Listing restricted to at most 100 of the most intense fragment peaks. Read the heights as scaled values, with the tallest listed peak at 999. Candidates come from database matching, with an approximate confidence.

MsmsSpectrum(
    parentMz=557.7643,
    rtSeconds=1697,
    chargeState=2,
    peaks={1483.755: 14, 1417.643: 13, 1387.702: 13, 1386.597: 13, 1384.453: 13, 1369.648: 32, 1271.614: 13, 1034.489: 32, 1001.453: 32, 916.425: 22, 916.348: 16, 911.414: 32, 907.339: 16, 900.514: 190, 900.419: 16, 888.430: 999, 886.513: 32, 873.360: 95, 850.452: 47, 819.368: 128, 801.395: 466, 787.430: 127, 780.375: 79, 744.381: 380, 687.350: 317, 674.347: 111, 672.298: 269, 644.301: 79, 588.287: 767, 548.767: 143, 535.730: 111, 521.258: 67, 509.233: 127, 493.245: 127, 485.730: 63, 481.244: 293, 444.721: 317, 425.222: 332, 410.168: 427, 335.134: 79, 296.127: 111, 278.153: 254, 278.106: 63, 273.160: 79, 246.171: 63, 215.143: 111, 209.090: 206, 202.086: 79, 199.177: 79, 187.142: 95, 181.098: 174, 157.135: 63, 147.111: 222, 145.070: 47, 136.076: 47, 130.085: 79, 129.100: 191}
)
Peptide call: EPSGGVYFMK
Conf.: 0.99
Share of listed intensity explained: 68%
Peak identities: 130.09 is y1-NH3 | 136.08 is imm Y | 147.11 is y1 | 209.09 is b2-H2O | 278.15 is y2 | 296.13 is b3-H2O | 410.17 is b5-H2O | 425.22 is y3 | 444.72 is y8++ | 493.25 is y9++ | 509.23 is b6-H2O | 548.77 is parent-H2O++ | 588.29 is y4 | 672.30 is b7-H2O | 687.35 is y5 | 744.38 is y6 | 801.40 is y7 | 819.37 is b8-H2O | 888.43 is y8

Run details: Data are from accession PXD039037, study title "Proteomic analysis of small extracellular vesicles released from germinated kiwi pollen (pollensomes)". Organism of origin: Actinidia chinensis. Peptides were generated by digestion with trypsin. Acquired on TripleTOF 6600.